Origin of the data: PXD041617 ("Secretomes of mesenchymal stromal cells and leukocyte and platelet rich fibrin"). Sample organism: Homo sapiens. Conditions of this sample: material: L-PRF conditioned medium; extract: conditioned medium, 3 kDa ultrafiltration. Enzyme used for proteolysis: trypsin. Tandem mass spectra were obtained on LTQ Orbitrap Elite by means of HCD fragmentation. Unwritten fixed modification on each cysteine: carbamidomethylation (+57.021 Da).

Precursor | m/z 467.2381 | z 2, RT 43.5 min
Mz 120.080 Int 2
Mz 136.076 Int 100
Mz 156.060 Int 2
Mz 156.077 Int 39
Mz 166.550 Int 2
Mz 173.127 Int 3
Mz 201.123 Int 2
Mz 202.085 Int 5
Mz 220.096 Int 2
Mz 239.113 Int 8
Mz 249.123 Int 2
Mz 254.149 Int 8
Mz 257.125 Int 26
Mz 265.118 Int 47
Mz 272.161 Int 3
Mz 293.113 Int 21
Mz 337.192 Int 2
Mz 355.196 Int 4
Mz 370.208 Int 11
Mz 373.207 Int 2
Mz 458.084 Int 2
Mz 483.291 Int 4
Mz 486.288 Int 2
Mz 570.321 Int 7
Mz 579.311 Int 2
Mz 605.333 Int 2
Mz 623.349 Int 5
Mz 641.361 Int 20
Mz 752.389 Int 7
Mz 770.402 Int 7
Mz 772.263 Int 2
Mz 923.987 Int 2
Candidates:
1. YEASILTH | near certain, 99%
Mods: none
Chemical formula: C42H64N10O14
Calculated monoisotopic mass: 932.4603 Da
Precursor error: +1.4 ppm
Explained intensity: 90%
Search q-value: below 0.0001
Protein's organism: Homo sapiens
Measured neutral mass: 932.462 Da
Termini: one end was not made by the enzyme
Marked peaks:
ion	m/z
y1+	156.077
y2+	257.125
y3+	370.208
y4+	483.291
y5+	570.321
y6+	641.361
y7+	770.402
b2+	293.113
y2-H2O+	239.113
y6-H2O+	623.349
y7-H2O+	752.389
a2+	265.118
SI-CO internal	173.127
SI internal	201.123
ASI-H2O internal	254.149
ASI internal	272.161
immonium Y	136.076